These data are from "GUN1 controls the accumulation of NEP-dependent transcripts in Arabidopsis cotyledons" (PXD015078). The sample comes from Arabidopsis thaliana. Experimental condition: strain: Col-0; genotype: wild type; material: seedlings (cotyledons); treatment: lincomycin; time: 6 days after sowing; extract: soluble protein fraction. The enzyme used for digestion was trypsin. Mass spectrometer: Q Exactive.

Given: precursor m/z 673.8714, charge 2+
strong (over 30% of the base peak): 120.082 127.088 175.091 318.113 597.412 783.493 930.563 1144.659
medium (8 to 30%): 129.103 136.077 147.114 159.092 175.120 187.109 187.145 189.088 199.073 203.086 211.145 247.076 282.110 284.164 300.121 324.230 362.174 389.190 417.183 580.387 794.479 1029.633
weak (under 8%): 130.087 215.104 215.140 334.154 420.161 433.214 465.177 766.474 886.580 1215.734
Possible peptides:
* AMDVFWPLLVR - 99%
Modifications: none
Molecular formula: C65H99N15O14S
Intensity explained: 75%
Order not shown by the fragments: A1-M2, P7-V10
Fragment matches: 175.120 y(1)+; 597.412 y(5)+; 783.493 y(6)+; 930.563 y(7)+; 1029.633 y(8)+; 1144.659 y(9)+; 203.086 b(2)+; 318.113 b(3)+; 417.183 b(4)+; 580.387 y(5)-NH3+; 175.091 a(2)+; 389.190 a(4)+; 187.109 internal DV-CO; 211.145 internal PL; 215.104 internal DV; 247.076 internal MD; 324.230 internal PLL; 362.174 internal DVF; 120.082 imm F; 159.092 imm W